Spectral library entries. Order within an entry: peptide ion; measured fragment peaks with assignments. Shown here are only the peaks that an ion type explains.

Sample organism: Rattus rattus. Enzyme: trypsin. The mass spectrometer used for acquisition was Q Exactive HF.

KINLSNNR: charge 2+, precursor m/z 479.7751
84.08	100	imm K-NH3
86.10	14	imm L/I
87.06	3	imm N
101.11	11	a1
112.09	6	imm R-NH3
129.11	4	imm R
158.09	3	y1-NH3
175.12	10	y1
214.19	6	a2
224.18	4	b2-H2O
272.14	3	y2-NH3
386.17	3	y3-NH3
403.20	4	y3
490.24	12	y4
603.32	12	y5
700.34	5	y6-NH3
717.36	53	y6
830.45	23	y7
Confidence in the match: 0.99